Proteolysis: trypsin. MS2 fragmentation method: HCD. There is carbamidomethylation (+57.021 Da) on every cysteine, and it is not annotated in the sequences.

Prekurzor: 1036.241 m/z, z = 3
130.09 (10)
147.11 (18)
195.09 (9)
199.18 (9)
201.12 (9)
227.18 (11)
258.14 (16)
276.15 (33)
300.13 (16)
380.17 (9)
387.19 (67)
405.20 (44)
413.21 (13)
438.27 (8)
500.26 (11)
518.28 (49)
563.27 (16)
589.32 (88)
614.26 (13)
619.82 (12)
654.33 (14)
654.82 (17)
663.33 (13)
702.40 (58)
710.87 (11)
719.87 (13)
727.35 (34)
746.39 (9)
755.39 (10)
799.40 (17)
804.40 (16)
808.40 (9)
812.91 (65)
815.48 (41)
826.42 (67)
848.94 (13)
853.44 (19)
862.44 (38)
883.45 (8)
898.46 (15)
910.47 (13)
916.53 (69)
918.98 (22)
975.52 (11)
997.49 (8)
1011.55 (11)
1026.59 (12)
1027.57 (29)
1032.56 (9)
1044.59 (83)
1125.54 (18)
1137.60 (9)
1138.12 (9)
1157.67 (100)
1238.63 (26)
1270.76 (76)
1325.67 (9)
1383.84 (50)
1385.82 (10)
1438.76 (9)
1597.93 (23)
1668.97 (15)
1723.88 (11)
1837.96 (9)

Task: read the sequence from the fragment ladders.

With a charge of 3+, the precursor at m/z 1036.241 amounts to 3105.701 Da as a neutral molecule.

y ions read from the C-terminal end; the starting point is water plus a proton (19.018):
y1 147.11: +128.09 = K
y2 276.15: +129.04 = E
y3 405.20: +129.05 = E
y4 518.28: +113.08 = L/I
y5 589.32: +71.04 = A
y6 702.40: +113.08 = L/I
y7 815.48: +113.08 = L/I
y8 916.53: +101.05 = T
y9 1044.59: +128.06 = Q
y10 1157.67: +113.08 = L/I
y11 1270.76: +113.09 = L/I
y12 1383.84: +113.08 = L/I
y14 1597.93: +214.09 = a gap, perhaps D + V
y15 1668.97: +71.04 = A
From the final y ion to the whole peptide (MH+): 1437.74 = an unresolved gap

From the N-terminus, the b series, with one proton (1.007) as its origin:
b2 195.09: +194.08 = a gap, perhaps G + H
b4 380.17: +185.08 = a gap, perhaps A + N, or G + Q
b6 614.26: +234.09 = a gap, perhaps A + Y, or F + S
b7 727.35: +113.09 = L/I
b8 826.42: +99.07 = V
b9 883.45: +57.03 = G
b10 997.49: +114.04 = N
b11 1125.54: +128.05 = Q
b12 1238.63: +113.09 = L/I
b ion 1723.88: +485.25 = an unresolved gap

From b 1238.63, y 1668.97 and the neutral mass: 200.12 = a gap, perhaps L/I + S, or T + V

From these steps alone: (194.08 Da)(185.08 Da)(234.09 Da)LVGNQL(200.12 Da)A(214.09 Da)LLLQTLLALEEK. L = Leu or Ile.

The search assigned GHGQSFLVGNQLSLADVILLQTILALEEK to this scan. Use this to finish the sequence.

- GH: calculated 194.080, observed 194.08
- GQ: calculated 185.080, observed 185.08
- SF: calculated 234.100, observed 234.09
- SL: calculated 200.116, observed 200.12
- DV: calculated 214.095, observed 214.09
Its calculated mass is 3105.707 Da, and the precursor gives 3105.701.

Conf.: near certain, 99%
Interpreted peaks: 147.11 y1; 276.15 y2; 405.20 y3; 518.28 y4; 589.32 y5; 702.40 y6; 815.48 y7; 916.53 y8; 1044.59 y9; 1157.67 y10; 1270.76 y11; 1383.84 y12; 1597.93 y14; 1668.97 y15; 195.09 b2; 380.17 b4; 614.26 b6; 727.35 b7; 826.42 b8; 883.45 b9; 997.49 b10; 1125.54 b11; 563.27 b11++; 1238.63 b12; 619.82 b12++; 663.33 b13++; 719.87 b14++; 755.39 b15++; 812.91 b16++; 1723.88 b17; 862.44 b17++; 918.98 b18++; 975.52 b19++; 130.09 y1-NH3; 258.14 y2-H2O; 387.19 y3-H2O; 1026.59 y9-H2O; 1027.57 y9-NH3; 808.40 b8-H2O; 654.33 b13-H2O++; 654.82 b13-NH3++; 710.87 b14-H2O++; 746.39 b15-H2O++; 853.44 b17-H2O++; 910.47 b18-NH3++; 199.18 int. IL-CO; 201.12 int. LS; 227.18 int. IL; 413.21 int. GNQL